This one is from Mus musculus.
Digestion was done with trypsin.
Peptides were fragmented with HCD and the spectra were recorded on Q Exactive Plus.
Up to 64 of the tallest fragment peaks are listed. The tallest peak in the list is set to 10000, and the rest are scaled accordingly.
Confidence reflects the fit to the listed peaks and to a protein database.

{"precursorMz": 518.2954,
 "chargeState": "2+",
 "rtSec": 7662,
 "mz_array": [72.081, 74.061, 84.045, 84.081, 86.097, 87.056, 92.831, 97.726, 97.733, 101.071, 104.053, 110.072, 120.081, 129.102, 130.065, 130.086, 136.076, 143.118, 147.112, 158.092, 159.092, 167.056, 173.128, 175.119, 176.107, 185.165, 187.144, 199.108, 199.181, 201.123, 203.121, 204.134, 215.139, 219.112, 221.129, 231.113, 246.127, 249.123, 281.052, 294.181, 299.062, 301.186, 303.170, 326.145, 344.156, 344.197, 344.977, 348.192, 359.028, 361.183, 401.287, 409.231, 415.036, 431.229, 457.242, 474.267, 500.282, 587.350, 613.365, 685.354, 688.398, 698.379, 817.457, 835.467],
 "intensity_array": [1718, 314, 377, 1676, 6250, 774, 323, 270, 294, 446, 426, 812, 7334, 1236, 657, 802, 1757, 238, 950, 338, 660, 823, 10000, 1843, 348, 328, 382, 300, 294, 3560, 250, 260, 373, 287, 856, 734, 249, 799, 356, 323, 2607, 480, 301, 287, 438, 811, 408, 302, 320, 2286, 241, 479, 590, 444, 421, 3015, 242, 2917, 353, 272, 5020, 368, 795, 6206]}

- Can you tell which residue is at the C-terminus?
  The residue is arginine (R).

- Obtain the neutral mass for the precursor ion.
  1034.576 Da, from (m/z − 1.00728) × 2.

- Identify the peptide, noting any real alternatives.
  SLFTLLGER (confidence 99%)

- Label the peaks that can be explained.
  immonium T = 74.061 | immonium E-H2O = 84.045 | immonium L/I = 86.097 | immonium F = 120.081 | y1-NH3 = 158.092 | a2 = 173.128 | y1 = 175.119 | int TL-CO = 187.144 | b2 = 201.123 | int TL = 215.139 | int FT-CO = 221.129 | int FT-H2O = 231.113 | int FT = 249.123 | y5++ = 294.181 | y3-NH3 = 344.156 | b3 = 348.192 | y3 = 361.183 | y7-H2O++ = 409.231 | b4-H2O = 431.229 | y4-NH3 = 457.242 | y4 = 474.267 | y5 = 587.350 | y6 = 688.398 | y7-H2O = 817.457 | y7 = 835.467

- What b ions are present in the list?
  b2 and b3.

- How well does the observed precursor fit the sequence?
  Taking 518.2953 as the calculated m/z, the error equals +0.2 ppm.

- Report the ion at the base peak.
  m/z 173.128 corresponds to a2, i.e. the first 2 residues (SL), charge 1+, minus CO.

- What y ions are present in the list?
  y1, y3, y4, y5, y6 and y7.